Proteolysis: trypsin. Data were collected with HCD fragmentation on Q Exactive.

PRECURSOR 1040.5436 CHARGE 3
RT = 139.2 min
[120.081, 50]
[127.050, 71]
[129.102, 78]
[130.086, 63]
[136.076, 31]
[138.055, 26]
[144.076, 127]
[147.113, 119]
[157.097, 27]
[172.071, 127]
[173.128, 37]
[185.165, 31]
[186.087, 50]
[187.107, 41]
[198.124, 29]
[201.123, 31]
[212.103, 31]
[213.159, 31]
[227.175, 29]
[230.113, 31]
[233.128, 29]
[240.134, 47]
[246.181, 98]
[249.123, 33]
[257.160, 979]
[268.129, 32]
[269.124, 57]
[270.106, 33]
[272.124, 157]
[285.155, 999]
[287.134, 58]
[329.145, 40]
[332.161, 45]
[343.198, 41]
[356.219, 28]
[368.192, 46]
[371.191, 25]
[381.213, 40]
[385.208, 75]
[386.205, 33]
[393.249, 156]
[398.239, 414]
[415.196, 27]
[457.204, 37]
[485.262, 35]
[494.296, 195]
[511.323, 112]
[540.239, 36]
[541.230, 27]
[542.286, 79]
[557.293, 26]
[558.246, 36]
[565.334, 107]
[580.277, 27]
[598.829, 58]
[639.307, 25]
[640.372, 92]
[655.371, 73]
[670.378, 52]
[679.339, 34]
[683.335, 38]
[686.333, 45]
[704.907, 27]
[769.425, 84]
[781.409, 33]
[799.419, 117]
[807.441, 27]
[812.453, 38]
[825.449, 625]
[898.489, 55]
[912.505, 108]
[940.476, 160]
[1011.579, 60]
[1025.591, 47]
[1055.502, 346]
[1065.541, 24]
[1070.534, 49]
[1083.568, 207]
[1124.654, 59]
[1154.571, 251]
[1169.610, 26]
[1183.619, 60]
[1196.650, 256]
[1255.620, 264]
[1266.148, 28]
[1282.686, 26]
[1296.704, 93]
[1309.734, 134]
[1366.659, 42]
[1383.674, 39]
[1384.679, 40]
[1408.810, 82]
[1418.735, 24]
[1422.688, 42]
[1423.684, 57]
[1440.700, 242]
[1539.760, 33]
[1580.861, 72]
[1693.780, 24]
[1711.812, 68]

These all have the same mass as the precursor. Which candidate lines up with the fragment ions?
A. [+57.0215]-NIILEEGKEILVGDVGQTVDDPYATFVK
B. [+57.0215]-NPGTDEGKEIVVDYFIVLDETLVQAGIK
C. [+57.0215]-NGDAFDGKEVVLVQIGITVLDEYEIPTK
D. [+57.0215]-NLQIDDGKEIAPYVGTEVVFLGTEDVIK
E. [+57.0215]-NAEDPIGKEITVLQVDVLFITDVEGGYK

A fits best. Matched ions (b and y): 28 for A, 6 for B, 2 for C, 4 for D and 3 for E.

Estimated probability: 0.90
Ions assigned: 120.081 F immonium, 129.102 y1-H2O+, 130.086 y1-NH3+, 136.076 Y immonium, 144.076 a1+, 147.113 y1+, 157.097 int VG, 172.071 b1+, 173.128 int TV-CO, 185.165 int LV-CO, 186.087 int GQ, 201.123 int TV, 212.103 int QT-H2O, 213.159 int LV, 227.175 int II, 230.113 int QT, 246.181 y2+, 249.123 int TF, 257.160 a2+, 268.129 b2-NH3+, 269.124 int GQT-H2O, 272.124 int VGD, 285.155 b2+, 287.134 int GQT, 329.145 int GDVG, 332.161 int PYA, 356.219 int ILE, 371.191 int VGDV, 381.213 b3-NH3+, 385.208 int LVGD, 386.205 int VGQT, 393.249 y3+, 398.239 b3+, 485.262 int ILEE, 494.296 y4+, 511.323 b4+, 542.286 b9++, 565.334 y5+, 580.277 int PYATF, 598.829 b10++, 640.372 b5+, 655.371 b11++, 683.335 y12-H2O++, 704.907 b12++, 807.441 y7-H2O+, 825.449 y7+, 940.476 y8+, 1055.502 y9+, 1083.568 b9+, 1154.571 y10+, 1196.650 b10+, 1255.620 y11+, 1309.734 b11+, 1366.659 y12-NH3+, 1383.674 y12+, 1384.679 y12+ M+1, 1408.810 b12+, 1422.688 y13-H2O+, 1423.684 y13-NH3+, 1440.700 y13+, 1539.760 y14+, 1580.861 b14+, 1711.812 y16+